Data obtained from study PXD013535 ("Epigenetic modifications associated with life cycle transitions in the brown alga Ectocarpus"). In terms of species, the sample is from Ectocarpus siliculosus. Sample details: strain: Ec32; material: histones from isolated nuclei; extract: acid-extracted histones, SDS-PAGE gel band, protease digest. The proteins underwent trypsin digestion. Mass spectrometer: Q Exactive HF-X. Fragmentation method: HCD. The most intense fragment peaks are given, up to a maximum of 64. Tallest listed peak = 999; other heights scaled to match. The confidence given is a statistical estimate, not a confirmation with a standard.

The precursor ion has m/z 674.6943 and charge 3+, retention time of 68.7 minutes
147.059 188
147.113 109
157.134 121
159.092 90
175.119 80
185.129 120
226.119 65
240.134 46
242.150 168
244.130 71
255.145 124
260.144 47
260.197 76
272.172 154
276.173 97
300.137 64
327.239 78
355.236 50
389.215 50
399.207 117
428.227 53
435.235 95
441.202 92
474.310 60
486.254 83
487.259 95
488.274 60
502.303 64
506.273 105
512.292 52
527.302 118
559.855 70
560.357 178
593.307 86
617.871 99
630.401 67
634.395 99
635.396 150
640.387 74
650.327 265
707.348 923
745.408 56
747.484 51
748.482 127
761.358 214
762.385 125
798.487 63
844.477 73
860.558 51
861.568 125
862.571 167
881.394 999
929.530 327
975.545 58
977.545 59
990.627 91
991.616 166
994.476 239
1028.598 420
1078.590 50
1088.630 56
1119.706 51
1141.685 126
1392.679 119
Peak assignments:
* 175.12 = y1+ +R
* 272.17 = y2+ +P
* 435.24 = y3+ +Y
* 506.27 = y4+ +A
* 593.31 = y5+ +S
* 650.33 = y6+ +G
* 707.35 = y7+ +G
* 881.39 = y8+ +C(pam)
* 441.20 = y8++
* 994.48 = y9+ +I
* 1392.68 = y13+
* 185.13 = b2+ +LA
* 242.15 = b3+ +G
* 355.24 = b4+ +L
* 502.30 = b5+ +F
* 630.40 = b6+ +K
* 798.49 = b8+ +PA
* 929.53 = b9+ +M
* 1028.60 = b10+ +V
* 1141.69 = b11+ +I
* 255.15 = y2-NH3+
* 157.13 = a2+
* 327.24 = a4+
* 474.31 = a5+
* 276.17 = int. FK
* 300.14 = int. PAM
* 399.21 = int. PAMV
* 512.29 = int. PAMVI
Possible identities:
- LAGLFKPAMVIC(pam)GGSAYPR | 0.90
Modifications: propionamide on C12
Precursor error: +1.0 ppm
Explained intensity: 61%
Bond coverage: 16 of 18
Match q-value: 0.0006
Protein: Serine hydroxymethyltransferase (SHMT2, D8LFD6)
Position in protein: 185-203
Organism: Ectocarpus siliculosus